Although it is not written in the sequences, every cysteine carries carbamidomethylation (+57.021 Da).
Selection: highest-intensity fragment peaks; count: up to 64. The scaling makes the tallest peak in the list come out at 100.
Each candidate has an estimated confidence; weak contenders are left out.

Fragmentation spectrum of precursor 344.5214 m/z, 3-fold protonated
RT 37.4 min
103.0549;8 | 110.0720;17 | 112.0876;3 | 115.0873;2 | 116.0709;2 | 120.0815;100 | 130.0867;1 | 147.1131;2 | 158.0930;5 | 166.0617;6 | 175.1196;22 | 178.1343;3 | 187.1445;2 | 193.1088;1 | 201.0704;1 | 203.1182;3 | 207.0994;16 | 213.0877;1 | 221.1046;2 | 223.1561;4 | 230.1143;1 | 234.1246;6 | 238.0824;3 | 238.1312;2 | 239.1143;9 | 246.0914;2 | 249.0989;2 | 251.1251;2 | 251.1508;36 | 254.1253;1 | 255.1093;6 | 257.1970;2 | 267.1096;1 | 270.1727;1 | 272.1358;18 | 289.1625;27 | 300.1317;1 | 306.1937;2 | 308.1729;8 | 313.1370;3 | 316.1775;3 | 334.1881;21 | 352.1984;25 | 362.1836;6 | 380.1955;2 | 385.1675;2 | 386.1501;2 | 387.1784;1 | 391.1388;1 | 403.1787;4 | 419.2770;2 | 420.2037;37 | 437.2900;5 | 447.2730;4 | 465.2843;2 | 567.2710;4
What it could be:
* LHTLFMNR, probability 0.99
Calculated monoisotopic mass: 1030.5382 Da
Precursor error: +4.0 ppm
Share of listed intensity explained: 76%
Bonds covered: 6 of 7
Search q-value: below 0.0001
Precursor neutral mass: 1030.542 Da
Annotated peaks: y1 = 175.1196 | y2 = 289.1625 | y3 = 420.2037 | y4 = 567.2710 | b2 = 251.1508 | b3 = 352.1984 | b4 = 465.2843 | y1-NH3 = 158.0930 | y2-NH3 = 272.1358 | y3-NH3 = 403.1787 | b3-H2O = 334.1881 | b4-H2O = 447.2730 | a2 = 223.1561 | a4 = 437.2900 | internal-HT-H2O = 221.1046 | internal-HT = 239.1143 | internal-MN = 246.0914 | Imm-H = 110.0720 | Imm-R-NH3 = 112.0876 | Imm-F = 120.0815

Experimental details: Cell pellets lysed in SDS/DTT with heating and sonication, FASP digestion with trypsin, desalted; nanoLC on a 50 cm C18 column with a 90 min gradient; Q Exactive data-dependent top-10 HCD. Sample conditions: material: cell pellet. Cleaved with trypsin. Instrument of acquisition: Q Exactive.